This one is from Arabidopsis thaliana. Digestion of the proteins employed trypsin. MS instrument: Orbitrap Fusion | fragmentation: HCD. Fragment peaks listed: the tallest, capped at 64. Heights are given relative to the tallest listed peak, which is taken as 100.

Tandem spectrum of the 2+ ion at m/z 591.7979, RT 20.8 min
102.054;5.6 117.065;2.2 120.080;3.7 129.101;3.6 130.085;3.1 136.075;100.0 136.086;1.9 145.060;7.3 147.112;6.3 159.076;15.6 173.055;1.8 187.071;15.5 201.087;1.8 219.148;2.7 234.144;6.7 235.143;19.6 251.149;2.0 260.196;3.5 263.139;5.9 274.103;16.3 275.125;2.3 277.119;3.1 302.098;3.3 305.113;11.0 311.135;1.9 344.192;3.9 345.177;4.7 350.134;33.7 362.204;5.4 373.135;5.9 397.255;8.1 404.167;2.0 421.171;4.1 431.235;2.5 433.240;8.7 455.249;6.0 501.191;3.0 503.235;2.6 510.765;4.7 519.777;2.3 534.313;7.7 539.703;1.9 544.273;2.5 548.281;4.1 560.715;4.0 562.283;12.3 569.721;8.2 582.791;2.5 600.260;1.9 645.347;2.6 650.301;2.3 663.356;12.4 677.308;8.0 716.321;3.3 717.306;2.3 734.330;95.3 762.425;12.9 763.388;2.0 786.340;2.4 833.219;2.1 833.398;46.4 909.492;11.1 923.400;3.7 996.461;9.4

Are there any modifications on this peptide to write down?
No, there is none to report.

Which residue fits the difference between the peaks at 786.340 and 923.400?
The two peaks differ by 137.060; this matches histidine (H), residue mass 137.059.

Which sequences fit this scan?
1) SGEFVEHHLK, probability 0.99

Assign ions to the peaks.
102.054 -> E immonium | 117.065 -> a2+ | 120.080 -> F immonium | 129.101 -> y1-H2O+ | 130.085 -> y1-NH3+ | 145.060 -> b2+ | 147.112 -> y1+ | 260.196 -> y2+ | 274.103 -> b3+ | 397.255 -> y3+ | 404.167 -> internal-EHH | 421.171 -> b4+ | 455.249 -> y7++ | 503.235 -> internal-VEHH | 510.765 -> y8-H2O++ | 534.313 -> y4+ | 548.281 -> y9++ | 582.791 -> p-H2O++ | 645.347 -> y5-H2O+ | 663.356 -> y5+ | 762.425 -> y6+ | 786.340 -> b7+ | 909.492 -> y7+ | 923.400 -> b8+
Likely interfering peptide: DAYVGDEAQSK [z=2] - 187.071 -> b2+ | 234.144 -> y2+ | 350.134 -> b3+ | 362.204 -> y3+ | 433.240 -> y4+ | 562.283 -> y5+ | 677.308 -> y6+ | 734.330 -> y7+ | 833.398 -> y8+ | 996.461 -> y9+